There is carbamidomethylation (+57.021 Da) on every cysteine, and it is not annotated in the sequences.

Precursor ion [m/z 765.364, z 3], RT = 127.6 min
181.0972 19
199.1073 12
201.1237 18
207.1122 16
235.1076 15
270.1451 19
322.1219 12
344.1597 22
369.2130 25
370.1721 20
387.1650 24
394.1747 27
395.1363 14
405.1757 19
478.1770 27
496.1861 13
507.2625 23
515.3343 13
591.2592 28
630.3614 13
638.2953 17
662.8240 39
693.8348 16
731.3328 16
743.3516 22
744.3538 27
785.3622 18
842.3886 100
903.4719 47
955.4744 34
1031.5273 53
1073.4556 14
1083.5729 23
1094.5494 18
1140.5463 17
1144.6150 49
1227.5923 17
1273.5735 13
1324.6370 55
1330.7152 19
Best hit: AYCTIPTYPSGQIGFMLCSK, 99%
Elemental formula: C102H156N24O30S3; Monoisotopic mass: 2293.0581 Da; Explained intensity: 56%; Protein match: Spermidine synthase (SRM, P19623); Measured neutral mass: 2293.070 Da; Order not shown by the fragments: A1-Y2, I5-T7, G11-Q12, C18-K20
Marked peaks:
394.1747	y3+
507.2625	y4+
638.2953	y5+
785.3622	y6+
842.3886	y7+
955.4744	y8+
1140.5463	y10+
1227.5923	y11+
1324.6370	y12+
662.8240	y12++
744.3538	y13++
235.1076	b2+
395.1363	b3+
496.1861	b4+
478.1770	b4-H2O+
591.2592	b5-H2O+
207.1122	a2+
181.0972	internal PT-H2O
199.1073	internal PT
370.1721	internal PSGQ
405.1757	internal YPSG

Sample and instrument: Origin (species): Homo sapiens. Sample details: run type: fraction series; material: cell lysate tryptic digest; method: 2D SCX-RP UHPLC-MS/MS, long gradients; fraction: SCX 20 mM salt step. Fragmentation mode: HCD.